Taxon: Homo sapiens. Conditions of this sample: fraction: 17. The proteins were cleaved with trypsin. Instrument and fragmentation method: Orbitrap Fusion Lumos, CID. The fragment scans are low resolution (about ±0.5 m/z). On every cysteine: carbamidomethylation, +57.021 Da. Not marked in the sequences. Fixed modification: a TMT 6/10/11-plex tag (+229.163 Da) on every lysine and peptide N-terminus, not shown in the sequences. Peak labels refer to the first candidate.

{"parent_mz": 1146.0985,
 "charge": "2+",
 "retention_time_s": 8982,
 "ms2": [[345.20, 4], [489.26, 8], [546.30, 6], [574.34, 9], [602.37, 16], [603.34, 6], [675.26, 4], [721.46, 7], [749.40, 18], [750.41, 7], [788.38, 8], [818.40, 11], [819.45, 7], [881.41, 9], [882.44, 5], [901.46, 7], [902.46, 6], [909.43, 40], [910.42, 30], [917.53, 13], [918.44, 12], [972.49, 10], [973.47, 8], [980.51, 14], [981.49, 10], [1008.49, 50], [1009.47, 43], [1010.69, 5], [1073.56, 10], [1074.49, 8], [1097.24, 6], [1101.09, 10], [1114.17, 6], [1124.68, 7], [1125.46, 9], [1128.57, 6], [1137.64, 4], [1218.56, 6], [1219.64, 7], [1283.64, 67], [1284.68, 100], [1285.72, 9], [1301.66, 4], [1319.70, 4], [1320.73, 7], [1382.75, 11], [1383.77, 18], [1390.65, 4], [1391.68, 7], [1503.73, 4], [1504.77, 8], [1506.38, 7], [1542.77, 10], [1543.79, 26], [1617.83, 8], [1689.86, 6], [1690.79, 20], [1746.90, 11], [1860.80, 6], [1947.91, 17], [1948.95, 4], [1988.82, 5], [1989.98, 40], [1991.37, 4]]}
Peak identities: 345.20: b1, 489.26: b3, 546.30: y4, 574.34: a4, 602.37: b4, 603.34: b4 isotope, 675.26: y5, 721.46: a5, 749.40: b5, 750.41: b5 isotope, 788.38: y6, 881.41: a6, 901.46: y7, 909.43: b6, 910.42: b6 isotope, 972.49: y8, 980.51: a7, 1008.49: b7, 1073.56: y9, 1074.49: y9 isotope, 1218.56: b9, 1283.64: y11, 1301.66: b10-H2O, 1319.70: b10, 1382.75: y12, 1390.65: b11, 1503.73: b12, 1542.77: y13, 1689.86: y14
Candidate: DSGLFCVPLTALLEQDQR (very strong)
Mods: only the fixed ones
Elemental formula: C97[13C]4H164N25[15N]O32S
Theoretical neutral mass: 2290.1830 Da
Bond coverage: 12 of 17
From protein: Rho GTPase-activating protein 18 (ARHGAP18, Q8N392)
Species: Homo sapiens
Neutral mass: 2290.182 Da